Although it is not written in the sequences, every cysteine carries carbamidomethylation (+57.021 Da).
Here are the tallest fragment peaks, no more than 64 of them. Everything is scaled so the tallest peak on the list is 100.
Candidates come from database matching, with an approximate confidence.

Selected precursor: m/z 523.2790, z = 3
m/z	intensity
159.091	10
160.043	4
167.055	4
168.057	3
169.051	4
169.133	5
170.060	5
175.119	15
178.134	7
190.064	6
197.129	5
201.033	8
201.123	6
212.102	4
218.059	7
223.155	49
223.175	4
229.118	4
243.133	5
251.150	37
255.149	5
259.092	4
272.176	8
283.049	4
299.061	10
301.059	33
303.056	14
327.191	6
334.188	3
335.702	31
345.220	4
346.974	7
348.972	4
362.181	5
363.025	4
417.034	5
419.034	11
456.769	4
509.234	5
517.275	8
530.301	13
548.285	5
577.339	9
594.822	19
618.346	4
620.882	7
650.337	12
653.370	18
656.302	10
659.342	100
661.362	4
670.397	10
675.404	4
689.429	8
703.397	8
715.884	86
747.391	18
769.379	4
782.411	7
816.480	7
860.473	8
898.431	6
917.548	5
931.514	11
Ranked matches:
#1 HLEEFLEPIRER - 99%
PTMs: none
Theoretical neutral mass: 1566.8154 Da
Mass error: -0.2 ppm
Intensity explained: 61%
Backbone bonds with an ion: 8 of 11
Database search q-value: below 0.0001
From protein: Tryptophan--tRNA ligase (trpS, O67115)
Position in protein: 344-355
Protein's organism: Aquifex aeolicus
Measured neutral mass: 1566.815 Da
Residues the ladder does not order: P8-E11
Peak annotations: 175.119 y1, 223.155 a2, 243.133 int(LE), 251.150 b2, 259.092 int(EE), 327.191 y5-17^2, 335.702 y5^2, 362.181 b3-18, 456.769 y7^2, 509.234 b4, 517.275 prec-18^3, 530.301 y8^2, 594.822 y9^2, 650.337 y10-18^2, 653.370 y5-17, 656.302 b5, 659.342 y10^2, 670.397 y5, 715.884 y11^2, 769.379 b6, 782.411 y6-17, 898.431 b7

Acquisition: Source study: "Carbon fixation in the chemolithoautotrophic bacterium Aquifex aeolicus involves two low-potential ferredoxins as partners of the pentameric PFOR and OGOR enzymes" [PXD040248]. Species sampled: Aquifex aeolicus. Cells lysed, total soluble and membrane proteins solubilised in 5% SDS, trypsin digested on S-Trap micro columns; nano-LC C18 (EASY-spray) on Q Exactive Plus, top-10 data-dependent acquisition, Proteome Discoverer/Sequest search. Conditions of this sample: strain: VF5; material: cells; medium: SME mineral medium with H2/CO2 and thiosulfate; time: late exponential phase; extract: soluble fraction. The sample was digested using trypsin. These are HCD spectra.